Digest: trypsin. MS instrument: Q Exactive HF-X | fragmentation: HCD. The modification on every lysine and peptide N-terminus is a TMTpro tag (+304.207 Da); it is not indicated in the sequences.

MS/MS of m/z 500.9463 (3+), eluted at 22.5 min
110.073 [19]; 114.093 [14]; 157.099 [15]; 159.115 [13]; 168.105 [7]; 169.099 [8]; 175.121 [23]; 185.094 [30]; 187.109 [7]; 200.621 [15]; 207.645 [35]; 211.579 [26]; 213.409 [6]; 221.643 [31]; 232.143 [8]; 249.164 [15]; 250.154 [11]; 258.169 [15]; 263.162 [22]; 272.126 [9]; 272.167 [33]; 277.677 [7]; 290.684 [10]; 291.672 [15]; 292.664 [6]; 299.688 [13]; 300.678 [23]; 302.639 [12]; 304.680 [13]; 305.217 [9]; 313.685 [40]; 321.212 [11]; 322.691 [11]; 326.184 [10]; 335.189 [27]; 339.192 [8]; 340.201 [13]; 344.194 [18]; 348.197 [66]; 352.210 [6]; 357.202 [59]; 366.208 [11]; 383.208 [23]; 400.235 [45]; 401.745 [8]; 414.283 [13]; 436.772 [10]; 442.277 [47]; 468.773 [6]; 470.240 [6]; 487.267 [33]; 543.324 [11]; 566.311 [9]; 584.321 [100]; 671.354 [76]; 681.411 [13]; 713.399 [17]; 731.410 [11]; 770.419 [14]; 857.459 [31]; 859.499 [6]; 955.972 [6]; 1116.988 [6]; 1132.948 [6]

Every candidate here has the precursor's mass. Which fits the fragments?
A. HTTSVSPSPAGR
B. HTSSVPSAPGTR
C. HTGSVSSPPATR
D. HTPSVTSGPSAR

HTTSVSPSPAGR, option A.

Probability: 0.99
Labelled peaks:
584.321 y6
671.354 y7
357.202 b4-H2O 2+
442.277 b1
400.235 y4
313.685 b3-H2O 2+
487.267 y5
272.167 b2 2+
221.643 b1 2+
857.459 y9
185.094 internal-SP
175.121 y1
383.208 y4-NH3
263.162 b2-H2O 2+
110.073 imm H
713.399 b4-H2O
157.099 internal-SP-CO
200.621 y4 2+
770.419 y8
414.283 a1
159.115 internal-SV-CO
366.208 b4 2+
543.324 b2
322.691 b3 2+
731.410 b4
566.311 y6-H2O
305.217 cleaved tag
272.126 internal-SPS
232.143 y2
169.099 internal-PA
187.109 internal-SV
470.240 y5-NH3
292.664 y6 2+